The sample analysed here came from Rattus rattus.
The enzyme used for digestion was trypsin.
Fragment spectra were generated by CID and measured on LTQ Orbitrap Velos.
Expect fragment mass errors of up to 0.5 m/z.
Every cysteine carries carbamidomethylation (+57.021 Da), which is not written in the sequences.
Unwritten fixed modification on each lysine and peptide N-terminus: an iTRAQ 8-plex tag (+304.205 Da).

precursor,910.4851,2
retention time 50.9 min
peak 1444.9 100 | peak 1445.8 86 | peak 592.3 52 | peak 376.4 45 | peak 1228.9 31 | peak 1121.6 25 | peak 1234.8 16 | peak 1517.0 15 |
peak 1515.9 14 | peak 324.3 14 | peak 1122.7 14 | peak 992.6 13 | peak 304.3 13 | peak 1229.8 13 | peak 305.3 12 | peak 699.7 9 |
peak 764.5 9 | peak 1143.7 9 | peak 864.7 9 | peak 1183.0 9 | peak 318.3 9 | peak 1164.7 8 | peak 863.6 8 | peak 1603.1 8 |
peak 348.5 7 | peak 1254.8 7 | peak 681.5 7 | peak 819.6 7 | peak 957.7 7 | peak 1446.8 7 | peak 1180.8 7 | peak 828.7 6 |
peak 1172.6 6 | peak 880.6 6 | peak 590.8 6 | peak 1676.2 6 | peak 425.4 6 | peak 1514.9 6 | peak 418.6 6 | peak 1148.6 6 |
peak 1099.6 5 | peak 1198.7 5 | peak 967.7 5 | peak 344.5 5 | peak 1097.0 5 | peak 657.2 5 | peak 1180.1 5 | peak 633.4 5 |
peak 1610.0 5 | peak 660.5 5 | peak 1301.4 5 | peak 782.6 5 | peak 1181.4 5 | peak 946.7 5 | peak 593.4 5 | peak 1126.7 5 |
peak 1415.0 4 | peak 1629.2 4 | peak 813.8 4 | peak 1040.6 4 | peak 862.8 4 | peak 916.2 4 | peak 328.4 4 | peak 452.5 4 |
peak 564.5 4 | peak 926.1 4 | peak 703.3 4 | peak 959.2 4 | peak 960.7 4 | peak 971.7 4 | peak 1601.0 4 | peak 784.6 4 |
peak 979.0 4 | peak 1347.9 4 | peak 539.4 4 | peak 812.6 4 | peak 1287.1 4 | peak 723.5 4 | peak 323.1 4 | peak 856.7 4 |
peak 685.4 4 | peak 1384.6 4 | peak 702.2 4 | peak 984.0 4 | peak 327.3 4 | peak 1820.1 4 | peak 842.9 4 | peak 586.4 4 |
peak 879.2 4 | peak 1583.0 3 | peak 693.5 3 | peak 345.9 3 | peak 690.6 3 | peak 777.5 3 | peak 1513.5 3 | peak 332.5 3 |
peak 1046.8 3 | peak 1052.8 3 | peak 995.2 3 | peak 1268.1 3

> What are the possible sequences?
APLIEEVGDSGLCR (prob. 90%)

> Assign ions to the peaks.
318.3 [y2-NH3]; 348.5 [a1]; 376.4 [b1]; 592.3 [y5]; 593.4 [y5 M+1]; 681.5 [b4-H2O]; 699.7 [b4]; 764.5 [y7]; 828.7 [b5]; 863.6 [y8]; 957.7 [b6]; 992.6 [y9]; 1121.6 [y10]; 1122.7 [y10 M+1]; 1228.9 [b9]; 1229.8 [b9 M+1]; 1234.8 [y11]; 1347.9 [y12]; 1444.9 [y13]; 1445.8 [y13 M+1]

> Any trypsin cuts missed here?
Missed cleavages: none.

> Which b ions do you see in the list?
b1, b4, b5, b6 and b9.